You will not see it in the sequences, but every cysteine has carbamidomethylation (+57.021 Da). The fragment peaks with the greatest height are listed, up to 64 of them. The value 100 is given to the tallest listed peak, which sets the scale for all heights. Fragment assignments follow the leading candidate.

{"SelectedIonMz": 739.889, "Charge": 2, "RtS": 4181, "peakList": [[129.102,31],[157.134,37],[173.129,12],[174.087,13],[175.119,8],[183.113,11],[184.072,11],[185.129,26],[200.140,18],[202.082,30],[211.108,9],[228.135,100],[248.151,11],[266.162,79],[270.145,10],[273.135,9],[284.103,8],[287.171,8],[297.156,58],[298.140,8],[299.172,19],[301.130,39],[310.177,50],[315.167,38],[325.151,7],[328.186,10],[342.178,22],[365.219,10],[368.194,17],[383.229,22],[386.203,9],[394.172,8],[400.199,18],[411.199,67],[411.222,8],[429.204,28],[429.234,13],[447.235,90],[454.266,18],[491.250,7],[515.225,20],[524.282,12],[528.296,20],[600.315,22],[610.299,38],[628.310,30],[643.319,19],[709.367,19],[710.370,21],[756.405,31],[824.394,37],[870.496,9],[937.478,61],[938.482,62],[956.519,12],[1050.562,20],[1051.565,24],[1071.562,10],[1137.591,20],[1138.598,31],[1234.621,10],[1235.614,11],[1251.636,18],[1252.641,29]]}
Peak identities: y2 310.18; y3 447.24; y4 610.30; y5 709.37; y6 824.39; y7 937.48; y8 1050.56; y9 1137.59; y10 1251.64; b2 228.14; b3 342.18; y10-NH3 1234.62; b3-NH3 325.15; b4-H2O 411.20; b5-H2O 524.28; a2 200.14; int LNS-H2O 297.16; int LNS 315.17; int IDV 328.19; int VYH 400.20; int SIID 429.23; int IDVY 491.25; int DVYH 515.23; int VYHK 528.30; y7 iso1 938.48; y8 iso1 1051.57; y10-NH3 iso1 1235.61
What it could be: {"[Carbamyl]-ALNSIIDVYHKY": 0.99}
Calculated mass: 1477.7565 Da; Share of listed intensity explained: 55%; From protein: Protein S100-A8 (S100A8, P05109); Residues: 8-19

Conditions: The sample derives from Homo sapiens. Recorded for this sample: clinical group: histologically normal; time: adult; material: natural killer cells; extract: basic reversed-phase peptide fractionation; method: basic reversed-phase fractionation, LTQ Orbitrap Elite; fraction: 23. For these spectra the fragmentation method was HCD.